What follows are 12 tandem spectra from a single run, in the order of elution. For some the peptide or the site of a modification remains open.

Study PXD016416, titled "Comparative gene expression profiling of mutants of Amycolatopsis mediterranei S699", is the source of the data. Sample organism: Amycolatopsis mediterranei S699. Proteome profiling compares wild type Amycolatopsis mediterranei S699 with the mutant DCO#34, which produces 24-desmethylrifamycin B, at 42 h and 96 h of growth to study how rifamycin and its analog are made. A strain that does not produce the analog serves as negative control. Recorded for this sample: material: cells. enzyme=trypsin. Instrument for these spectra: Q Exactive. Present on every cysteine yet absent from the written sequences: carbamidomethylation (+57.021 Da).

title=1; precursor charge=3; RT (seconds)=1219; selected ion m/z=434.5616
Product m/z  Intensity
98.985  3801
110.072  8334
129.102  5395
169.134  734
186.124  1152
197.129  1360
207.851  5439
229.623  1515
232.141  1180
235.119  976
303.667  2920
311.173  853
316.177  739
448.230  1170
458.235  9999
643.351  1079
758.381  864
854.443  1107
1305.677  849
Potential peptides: {"HPVNPNGKPEGR": "90%"}
Matched peaks: 110.072 -> imm H, 169.134 -> internal PV-CO, 186.124 -> internal GK, 197.129 -> internal PV, 229.623 -> y4^2, 232.141 -> y2, 235.119 -> b2, 311.173 -> internal PVN, 316.177 -> b3-H2O, 448.230 -> b4, 458.235 -> y4, 643.351 -> y6, 854.443 -> y8

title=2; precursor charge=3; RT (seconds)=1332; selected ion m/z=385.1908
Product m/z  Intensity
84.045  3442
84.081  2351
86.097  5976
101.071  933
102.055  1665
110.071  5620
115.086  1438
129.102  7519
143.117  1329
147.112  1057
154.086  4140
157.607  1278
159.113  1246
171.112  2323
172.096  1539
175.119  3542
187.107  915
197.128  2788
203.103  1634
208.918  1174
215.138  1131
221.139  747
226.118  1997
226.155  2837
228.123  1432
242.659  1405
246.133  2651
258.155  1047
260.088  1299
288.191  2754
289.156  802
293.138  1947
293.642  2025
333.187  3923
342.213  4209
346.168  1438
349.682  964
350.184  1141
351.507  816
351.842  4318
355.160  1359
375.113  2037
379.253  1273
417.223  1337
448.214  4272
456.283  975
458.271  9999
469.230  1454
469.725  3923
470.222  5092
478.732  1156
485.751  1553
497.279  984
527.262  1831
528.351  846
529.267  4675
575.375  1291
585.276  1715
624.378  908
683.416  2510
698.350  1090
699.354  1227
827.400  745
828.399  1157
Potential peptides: {"TPQELHDTGR": "99%"}
Matched peaks: 84.045 -> imm E-H2O, 86.097 -> imm L/I, 101.071 -> imm Q, 102.055 -> imm E, 110.071 -> imm H, 171.112 -> a2, 175.119 -> y1, 293.138 -> y5^2, 333.187 -> y3, 349.682 -> y6^2, 351.507 -> y9^3, 355.160 -> internal PQE, 448.214 -> y4, 469.230 -> y8-H2O^2, 469.725 -> y8-NH3^2, 585.276 -> y5, 698.350 -> y6, 827.400 -> y7

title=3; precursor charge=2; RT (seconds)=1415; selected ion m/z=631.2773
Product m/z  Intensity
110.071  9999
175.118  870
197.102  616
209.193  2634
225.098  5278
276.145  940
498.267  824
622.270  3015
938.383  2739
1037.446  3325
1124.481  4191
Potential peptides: {"HSVSSAEEMER": "90%"}
Matched peaks: 110.071 -> imm H, 175.118 -> y1, 197.102 -> a2, 225.098 -> b2, 622.270 -> precursor-H2O^2, 938.383 -> y8, 1037.446 -> y9, 1124.481 -> y10

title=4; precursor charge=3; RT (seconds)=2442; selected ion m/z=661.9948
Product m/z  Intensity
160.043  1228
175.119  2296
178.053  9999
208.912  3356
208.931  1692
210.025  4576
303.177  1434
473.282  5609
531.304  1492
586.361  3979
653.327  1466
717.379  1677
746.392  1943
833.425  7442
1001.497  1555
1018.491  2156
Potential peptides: {"IATFGNYQAGQSCIAVQR": "90%"}
Matched peaks: 175.119 -> y1, 303.177 -> y2, 473.282 -> y4, 586.361 -> y5, 746.392 -> y6, 833.425 -> y7, 1001.497 -> y9-NH3, 1018.491 -> y9

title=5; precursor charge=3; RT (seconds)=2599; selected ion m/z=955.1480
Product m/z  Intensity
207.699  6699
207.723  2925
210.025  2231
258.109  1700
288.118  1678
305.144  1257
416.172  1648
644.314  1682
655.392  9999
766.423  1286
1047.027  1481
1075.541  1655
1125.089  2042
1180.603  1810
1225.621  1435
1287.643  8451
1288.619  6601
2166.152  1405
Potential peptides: {"TGEQAQGVVGLHQTGLPDEYQPGLNVR": "90%"}
Matched peaks: 258.109 -> internal EQ, 288.118 -> b3, 416.172 -> b4, 644.314 -> y11^2, 655.392 -> y6, 766.423 -> y7-NH3, 1047.027 -> y19^2, 1075.541 -> y9, 1125.089 -> y21^2, 1180.603 -> y22-NH3^2, 1287.643 -> y11, 1288.619 -> b13-NH3

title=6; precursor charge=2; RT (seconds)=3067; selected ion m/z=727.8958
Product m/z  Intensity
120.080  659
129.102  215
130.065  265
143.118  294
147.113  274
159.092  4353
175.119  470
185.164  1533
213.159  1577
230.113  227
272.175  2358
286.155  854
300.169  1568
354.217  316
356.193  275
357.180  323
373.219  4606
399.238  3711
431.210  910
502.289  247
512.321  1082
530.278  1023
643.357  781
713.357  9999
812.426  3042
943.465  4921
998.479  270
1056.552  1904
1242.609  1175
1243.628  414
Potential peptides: {"IVWIMVPAGDPTR": "99%"}
Matched peaks: 159.092 -> imm W, 175.119 -> y1, 185.164 -> a2, 213.159 -> b2, 272.175 -> internal WI-CO, 286.155 -> internal VW, 300.169 -> internal WI, 356.193 -> y3-NH3, 357.180 -> y7^2, 373.219 -> y3, 399.238 -> b3, 431.210 -> internal WIM, 512.321 -> b4, 530.278 -> internal VWIM, 643.357 -> b5, 713.357 -> y7, 812.426 -> y8, 943.465 -> y9, 1056.552 -> y10

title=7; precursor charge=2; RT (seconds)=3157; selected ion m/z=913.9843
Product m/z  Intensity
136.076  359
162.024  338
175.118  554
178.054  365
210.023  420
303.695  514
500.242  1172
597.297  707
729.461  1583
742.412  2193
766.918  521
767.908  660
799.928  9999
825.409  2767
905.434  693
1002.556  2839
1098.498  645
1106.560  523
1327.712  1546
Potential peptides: {"IDDRPIDSADTLVAAVR": "90%"}
Matched peaks: 175.118 -> y1, 500.242 -> b4, 597.297 -> b5, 729.461 -> y7, 742.412 -> y14^2, 799.928 -> y15^2, 825.409 -> b7, 1002.556 -> y10, 1098.498 -> b10, 1327.712 -> y13

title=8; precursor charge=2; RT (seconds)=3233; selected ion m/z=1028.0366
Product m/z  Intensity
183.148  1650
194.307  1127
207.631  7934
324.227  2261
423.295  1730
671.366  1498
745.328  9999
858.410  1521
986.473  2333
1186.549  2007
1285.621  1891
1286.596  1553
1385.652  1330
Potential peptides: {"EFAPIIVVAEGALPEGGEEK": "90%"}
Matched peaks: 324.227 -> internal PII, 423.295 -> internal PIIV, 671.366 -> b6, 745.328 -> y7, 858.410 -> y8, 986.473 -> y10, 1186.549 -> y12, 1285.621 -> y13

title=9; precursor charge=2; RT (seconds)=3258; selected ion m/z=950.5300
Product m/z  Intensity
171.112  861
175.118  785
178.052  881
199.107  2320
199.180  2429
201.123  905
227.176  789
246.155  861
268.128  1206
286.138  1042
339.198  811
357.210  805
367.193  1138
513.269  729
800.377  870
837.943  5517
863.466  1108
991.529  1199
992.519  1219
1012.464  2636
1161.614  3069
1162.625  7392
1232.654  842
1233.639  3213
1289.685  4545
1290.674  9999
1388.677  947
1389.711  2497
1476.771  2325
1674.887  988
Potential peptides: {"ILPTSVGAGLEEVQFLAR": "90%"}
Matched peaks: 175.118 -> y1, 199.180 -> a2, 227.176 -> b2, 246.155 -> y2, 268.128 -> internal PTS-H2O, 286.138 -> internal PTS, 991.529 -> y8, 1161.614 -> y10, 1232.654 -> y11, 1289.685 -> y12

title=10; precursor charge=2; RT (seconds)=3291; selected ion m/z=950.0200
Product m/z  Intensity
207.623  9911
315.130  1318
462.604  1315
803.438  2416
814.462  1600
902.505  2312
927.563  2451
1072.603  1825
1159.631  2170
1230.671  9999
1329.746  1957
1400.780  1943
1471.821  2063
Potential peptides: {"ADQLAAVASGLVSLTQGAAR": "90%"}
Matched peaks: 315.130 -> b3, 803.438 -> y8, 902.505 -> y9, 1072.603 -> y11, 1159.631 -> y12, 1230.671 -> y13, 1329.746 -> y14, 1400.780 -> y15, 1471.821 -> y16

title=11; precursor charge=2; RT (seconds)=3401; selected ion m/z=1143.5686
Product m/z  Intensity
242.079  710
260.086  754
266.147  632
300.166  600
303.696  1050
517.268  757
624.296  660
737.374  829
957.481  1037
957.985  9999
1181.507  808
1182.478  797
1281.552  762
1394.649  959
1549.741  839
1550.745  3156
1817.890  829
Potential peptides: {"GSDLPPAVGVLVEFTGDDAEAAR": "60%"}
Matched peaks: 242.079 -> b3-H2O, 260.086 -> b3, 266.147 -> internal PPA, 300.166 -> y3-NH3, 517.268 -> y5, 737.374 -> b8, 957.481 -> y19^2, 1181.507 -> y11, 1549.741 -> y15

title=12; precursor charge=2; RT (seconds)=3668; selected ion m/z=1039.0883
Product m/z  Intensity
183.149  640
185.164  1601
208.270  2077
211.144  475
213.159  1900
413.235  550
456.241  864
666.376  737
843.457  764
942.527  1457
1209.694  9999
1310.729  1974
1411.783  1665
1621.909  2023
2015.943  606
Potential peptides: {"LVAGDPLTTPAVVAEVQAVAR": "90%"}
Matched peaks: 183.149 -> internal PL-CO, 185.164 -> a2, 211.144 -> internal PL, 213.159 -> b2, 413.235 -> internal PLTT, 456.241 -> b5, 666.376 -> b7, 843.457 -> y8, 942.527 -> y9, 1209.694 -> y12, 1310.729 -> y13, 1411.783 -> y14, 1621.909 -> y16